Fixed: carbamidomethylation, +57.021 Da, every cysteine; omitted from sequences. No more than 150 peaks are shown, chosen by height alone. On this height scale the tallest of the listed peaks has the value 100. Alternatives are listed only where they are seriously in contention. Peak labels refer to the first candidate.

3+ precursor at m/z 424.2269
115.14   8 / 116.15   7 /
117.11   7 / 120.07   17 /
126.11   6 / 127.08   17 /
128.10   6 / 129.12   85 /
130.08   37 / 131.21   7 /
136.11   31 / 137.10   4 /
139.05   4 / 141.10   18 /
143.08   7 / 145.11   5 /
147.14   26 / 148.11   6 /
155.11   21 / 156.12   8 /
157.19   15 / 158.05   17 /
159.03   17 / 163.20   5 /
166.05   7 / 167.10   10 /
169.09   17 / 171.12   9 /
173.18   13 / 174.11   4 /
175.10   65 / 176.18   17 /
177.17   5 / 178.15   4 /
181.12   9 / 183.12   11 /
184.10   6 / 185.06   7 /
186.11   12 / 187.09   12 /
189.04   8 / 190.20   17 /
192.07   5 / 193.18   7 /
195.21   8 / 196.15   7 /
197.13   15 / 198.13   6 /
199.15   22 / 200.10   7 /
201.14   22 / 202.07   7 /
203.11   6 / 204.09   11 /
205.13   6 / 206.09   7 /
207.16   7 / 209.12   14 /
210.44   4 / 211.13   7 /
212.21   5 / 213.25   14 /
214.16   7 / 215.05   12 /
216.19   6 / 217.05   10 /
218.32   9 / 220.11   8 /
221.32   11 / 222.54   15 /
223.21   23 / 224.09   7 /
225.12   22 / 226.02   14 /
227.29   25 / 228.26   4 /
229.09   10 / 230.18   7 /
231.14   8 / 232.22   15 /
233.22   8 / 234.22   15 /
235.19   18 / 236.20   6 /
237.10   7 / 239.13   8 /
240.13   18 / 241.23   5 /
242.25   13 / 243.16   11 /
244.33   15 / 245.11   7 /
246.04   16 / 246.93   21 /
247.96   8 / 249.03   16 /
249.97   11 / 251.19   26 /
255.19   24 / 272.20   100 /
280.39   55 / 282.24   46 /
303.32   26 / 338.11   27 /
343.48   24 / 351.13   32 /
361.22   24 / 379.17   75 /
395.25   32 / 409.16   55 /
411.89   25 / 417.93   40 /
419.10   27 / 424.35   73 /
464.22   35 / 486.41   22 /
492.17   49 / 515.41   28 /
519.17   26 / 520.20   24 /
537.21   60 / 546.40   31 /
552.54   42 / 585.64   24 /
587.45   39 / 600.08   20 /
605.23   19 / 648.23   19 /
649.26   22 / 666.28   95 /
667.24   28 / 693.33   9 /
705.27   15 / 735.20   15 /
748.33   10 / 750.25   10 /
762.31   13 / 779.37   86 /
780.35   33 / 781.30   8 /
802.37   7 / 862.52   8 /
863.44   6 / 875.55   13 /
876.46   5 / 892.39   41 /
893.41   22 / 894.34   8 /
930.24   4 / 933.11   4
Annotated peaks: a2 127.08, b2 155.11, y1-NH3 158.05, y1 175.10, b4++ 190.20, y2 272.20, b6++ 303.32, b4 379.17, y3 409.16, b5 492.17, y8++ 515.41, y4 537.21, y10++ 587.45, b6 605.23, y5 666.28, y5 iso1 667.24, y6 779.37, y6 iso1 780.35, y7 892.39, y7 iso1 893.41
Rank 1: PGSHLLEQHPR
Probability correct: 99%
Modified residues: none; Formula: C55H87N19O16; Theoretical neutral mass: 1269.6578 Da; Error: +0.8 ppm; Cleavages seen: 10 of 10; Protein: Ubiquitin carboxyl-terminal hydrolase 54 (USP54, Q70EL1); Taxon: Homo sapiens; Order not fixed by the main ion series: none

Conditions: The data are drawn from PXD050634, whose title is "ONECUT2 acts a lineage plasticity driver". Derived from Homo sapiens. The protease used was trypsin. Measurements were performed with Orbitrap Fusion Lumos as the instrument. The fragment scans are low resolution (about ±0.5 m/z).